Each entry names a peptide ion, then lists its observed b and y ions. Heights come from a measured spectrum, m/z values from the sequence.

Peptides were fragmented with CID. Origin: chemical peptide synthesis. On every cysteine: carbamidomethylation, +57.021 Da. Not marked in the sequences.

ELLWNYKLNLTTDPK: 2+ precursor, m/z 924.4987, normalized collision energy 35
```text
• 356.218	3 b3
• 359.193	1 y3
• 394.711	1 y7 2+
• 451.253	1 y8 2+
• 460.240	2 y4
• 474.253	1 b7 2+
• 515.301	1 y9 2+
• 542.297	3 b4
• 561.288	8 y5
• 596.832	1 y10 2+
• 644.358	1 b10 2+
• 653.854	3 y11 2+
• 656.340	3 b5
• 674.372	5 y6
• 694.882	1 b11 2+
• 745.406	1 b12 2+
• 746.893	28 y12 2+
• 788.415	15 y7
• 803.435	14 y13 2+
• 819.404	5 b6
• 851.446	1 b14 2+
• 859.977	6 y14 2+
• 901.499	23 y8
• 947.499	2 b7
• 1029.594	21 y9
• 1060.583	9 b8
• 1174.625	4 b9
• 1192.657	18 y10
• 1287.710	6 b10
• 1306.700	23 y11
• 1388.757	3 b11
• 1489.805	2 b12
• 1492.779	7 y12
• 1604.832	99 b13
• 1605.864	100 y13
• 1701.885	1 b14
• 1718.948	1 y14
```

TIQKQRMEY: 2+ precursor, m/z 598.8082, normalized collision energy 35
```text
• 182.081	4 y1
• 215.139	17 b2
• 236.150	6 b4 2+
• 311.124	1 y2
• 343.198	19 b3
• 378.230	11 b6 2+
• 427.713	4 y6 2+
• 442.164	3 y3
• 443.750	12 b7 2+
• 471.293	4 b4
• 491.742	77 y7 2+
• 508.271	100 b8 2+
• 548.284	18 y8 2+
• 599.351	1 b5
• 726.324	80 y5
• 755.452	13 b6
• 854.419	72 y6
• 886.493	14 b7
• 982.477	71 y7
• 1015.535	4 b8
• 1095.562	1 y8
```

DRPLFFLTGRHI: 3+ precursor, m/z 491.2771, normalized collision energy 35
```text
• 185.098	1 b3 2+
• 213.135	1 y3 2+
• 241.640	2 b4 2+
• 241.645	2 y4 2+
• 269.161	2 y2
• 272.135	2 b2
• 292.169	20 y5 2+
• 315.174	3 b5 2+
• 348.711	19 y6 2+
• 369.188	1 b3
• 388.708	15 b6 2+
• 422.245	9 y7 2+
• 425.262	2 y3
• 445.250	21 b7 2+
• 482.272	51 b4
• 482.283	51 y4
• 495.774	3 b8 2+
• 495.780	3 y8 2+
• 524.285	1 b9 2+
• 552.322	1 y9 2+
• 583.331	100 y5
• 600.848	6 y10 2+
• 602.335	7 b10 2+
• 629.341	48 b5
• 670.865	62 b11 2+
• 696.415	25 y6
• 776.409	57 b6
• 843.484	4 y7
• 889.493	11 b7
• 990.541	1 b8
• 990.552	1 y8
• 1047.562	1 b9
• 1203.663	1 b10
```

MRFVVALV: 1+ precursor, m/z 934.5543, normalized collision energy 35
```text
• 288.149	5 b2
• 401.276	4 y4
• 435.217	6 b3
• 500.344	3 y5
• 534.286	9 b4
• 633.354	20 b5
• 647.413	2 y6
• 704.391	32 b6
• 803.514	3 y7
• 817.475	100 b7
```